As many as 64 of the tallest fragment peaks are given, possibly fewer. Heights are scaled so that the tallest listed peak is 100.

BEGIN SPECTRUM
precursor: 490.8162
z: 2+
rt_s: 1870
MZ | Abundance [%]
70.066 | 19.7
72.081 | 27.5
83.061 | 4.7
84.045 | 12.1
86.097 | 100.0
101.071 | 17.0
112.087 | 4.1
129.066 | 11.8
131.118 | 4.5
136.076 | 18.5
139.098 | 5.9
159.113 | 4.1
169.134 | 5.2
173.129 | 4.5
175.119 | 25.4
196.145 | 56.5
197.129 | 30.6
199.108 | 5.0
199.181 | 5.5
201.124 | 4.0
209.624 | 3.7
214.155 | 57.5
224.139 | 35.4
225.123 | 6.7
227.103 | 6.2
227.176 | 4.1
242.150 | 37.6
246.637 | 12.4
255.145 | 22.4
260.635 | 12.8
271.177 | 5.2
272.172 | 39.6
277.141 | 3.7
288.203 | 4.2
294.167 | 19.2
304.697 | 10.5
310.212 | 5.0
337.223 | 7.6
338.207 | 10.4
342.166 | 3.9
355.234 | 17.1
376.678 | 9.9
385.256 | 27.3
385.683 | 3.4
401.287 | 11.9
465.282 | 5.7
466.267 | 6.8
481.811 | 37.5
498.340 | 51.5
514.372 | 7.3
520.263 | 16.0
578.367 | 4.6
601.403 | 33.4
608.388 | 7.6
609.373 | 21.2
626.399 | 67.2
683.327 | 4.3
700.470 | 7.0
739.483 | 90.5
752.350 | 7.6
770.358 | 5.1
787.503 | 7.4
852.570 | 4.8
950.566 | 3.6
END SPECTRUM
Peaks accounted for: y1 175.119, y2 272.172, y3 385.256, y4 498.340, y5 626.399, y6 739.483, y7 852.570, b2 242.150, b3 355.234, y2-NH3 255.145, y5-NH3 609.373, b2-H2O 224.139, b2-NH3 225.123, b3-H2O 337.223, b3-NH3 338.207, b4-H2O 465.282, b4-NH3 466.267, b5-H2O 578.367, a1 101.071, a2 214.155, p-H2O(2+) 481.811, internal II-CO 199.181, internal II 227.176, P immonium 70.066, Q-NH3 immonium 84.045, L/I immonium 86.097, R-NH3 immonium 112.087
Best match: QIIQLLPR
Certainty: 0.99
Molecular formula: C45H81N13O11
Calculated mass: 979.6179 Da
Error: -0.0 ppm
Backbone bonds with an ion: 7 of 7
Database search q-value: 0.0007
Likely also present: RHPEYSVSLLLR (3+, m/z 490.61): y2 288.203, b2 294.167, y3 401.287, y4 514.372, b4 520.263, y5 601.403, b5 683.327, y6 700.470, b6 770.358, y7 787.503, y8 950.566

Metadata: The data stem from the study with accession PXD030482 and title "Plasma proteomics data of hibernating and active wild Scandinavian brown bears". The biological material was derived from Ursus arctos arctos. Recorded for this sample: material: blood plasma (EDTA); extract: 50K MWCO filter permeate. Cleavage enzyme: trypsin. The peptide ions were fragmented by HCD; the mass spectrometer was Q Exactive HF.